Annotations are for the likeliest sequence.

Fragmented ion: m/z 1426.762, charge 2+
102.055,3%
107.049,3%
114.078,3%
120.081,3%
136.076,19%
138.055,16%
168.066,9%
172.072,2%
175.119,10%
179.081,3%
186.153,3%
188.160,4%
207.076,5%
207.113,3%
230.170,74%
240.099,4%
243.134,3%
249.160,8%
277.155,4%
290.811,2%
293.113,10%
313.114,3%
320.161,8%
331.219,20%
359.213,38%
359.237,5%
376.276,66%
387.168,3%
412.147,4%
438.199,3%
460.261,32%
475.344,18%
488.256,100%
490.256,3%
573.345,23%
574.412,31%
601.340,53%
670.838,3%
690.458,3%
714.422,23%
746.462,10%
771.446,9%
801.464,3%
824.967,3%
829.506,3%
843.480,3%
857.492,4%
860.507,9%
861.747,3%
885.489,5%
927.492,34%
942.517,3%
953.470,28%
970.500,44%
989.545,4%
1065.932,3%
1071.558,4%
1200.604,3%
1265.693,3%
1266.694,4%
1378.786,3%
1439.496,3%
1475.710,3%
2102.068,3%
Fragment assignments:
immonium E: 102.055
immonium F: 120.081
immonium Y: 136.076
internal GN: 172.072
tag ion: 230.170
internal EI: 243.134
internal IY-28: 249.160
internal IY: 277.155
a1: 331.219
b1: 359.213
y1: 376.276
a2: 460.261
y2: 475.344
b2: 488.256
a3: 573.345
y3: 574.412
b3: 601.340
b4: 714.422
y5: 746.462
b5: 771.446
y6-17: 843.480
a6: 857.492
y6: 860.507
b6: 885.489
b7: 942.517
y7: 989.545
b8: 1071.558
y9: 1265.693
y9 isotope: 1266.694
y10: 1378.786
Assignment: [+229.1629]-EEIIGNGEQQFIYIENGDVVK[+229.1629] (99%)
Formula: C122[13C]8H204N28[15N]2O41
Bonds covered: 16 of 20
Protein match: Endoribonuclease LACTB2 (Lactb2, Q99KR3)
Protein positions: 111-131
Organism: Mus musculus
Measured neutral mass: 2851.509 Da
Residues whose order the peaks leave open: Q9-F11, Y13-I14, G17-D18

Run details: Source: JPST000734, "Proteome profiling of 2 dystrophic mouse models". The analysed material came from Mus musculus. Experimental condition: strain: C57BL/6 background; material: tibialis anterior muscle; health: mixed: healthy and Duchenne muscular dystrophy models; multiplexed genotypes: wild type, mdx, mdx52 (3 mice each); fraction: IEF fraction 10. Enzyme used for proteolysis: trypsin. The instrument was Q Exactive, and the fragmentation method was HCD.